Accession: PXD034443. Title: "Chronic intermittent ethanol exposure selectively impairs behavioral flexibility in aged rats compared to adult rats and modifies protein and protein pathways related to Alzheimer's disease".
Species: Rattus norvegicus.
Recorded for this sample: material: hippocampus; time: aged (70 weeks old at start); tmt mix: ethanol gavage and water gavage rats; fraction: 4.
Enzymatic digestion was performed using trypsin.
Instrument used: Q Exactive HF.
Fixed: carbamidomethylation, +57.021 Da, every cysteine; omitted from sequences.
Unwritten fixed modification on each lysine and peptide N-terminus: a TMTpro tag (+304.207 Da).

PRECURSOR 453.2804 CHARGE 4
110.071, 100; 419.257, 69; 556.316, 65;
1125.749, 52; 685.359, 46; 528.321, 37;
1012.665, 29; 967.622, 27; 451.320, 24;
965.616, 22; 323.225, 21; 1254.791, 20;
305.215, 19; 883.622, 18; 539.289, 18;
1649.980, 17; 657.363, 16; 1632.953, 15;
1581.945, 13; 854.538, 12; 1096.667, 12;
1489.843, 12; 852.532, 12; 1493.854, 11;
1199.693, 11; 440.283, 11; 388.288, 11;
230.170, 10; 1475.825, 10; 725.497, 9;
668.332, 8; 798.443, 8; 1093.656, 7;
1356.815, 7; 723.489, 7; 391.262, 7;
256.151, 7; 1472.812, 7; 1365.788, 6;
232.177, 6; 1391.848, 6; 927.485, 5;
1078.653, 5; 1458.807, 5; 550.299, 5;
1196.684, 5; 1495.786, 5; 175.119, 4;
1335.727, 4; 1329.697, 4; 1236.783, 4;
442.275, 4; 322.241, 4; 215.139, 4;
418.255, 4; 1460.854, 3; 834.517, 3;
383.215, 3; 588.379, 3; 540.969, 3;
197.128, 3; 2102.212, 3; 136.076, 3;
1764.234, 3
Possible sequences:
1. NHELEKK (99%)
Formula: C62[13C]21H139N15[15N]6O22
Calculated monoisotopic mass: 1809.0930 Da
Mass error: -0.3 ppm
Explained intensity: 60%
Bond coverage: 6 of 6
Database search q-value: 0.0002
Source protein: Unconventional myosin-XVIIIa (Myo18a, D3ZFD0)
Location: 1443-1449
Neutral mass: 1809.092 Da
Matched peaks: 451.320 [y1]; 883.622 [y2]; 1012.665 [y3]; 1125.749 [y4]; 1254.791 [y5]; 1391.848 [y6]; 419.257 [b1]; 556.316 [b2]; 685.359 [b3]; 798.443 [b4]; 927.485 [b5]; 1236.783 [y5-H2O]; 539.289 [b2-NH3]; 668.332 [b3-NH3]; 391.262 [a1]; 528.321 [a2]; 657.363 [a3]; 110.071 [H immonium]; 305.215 [whole tag]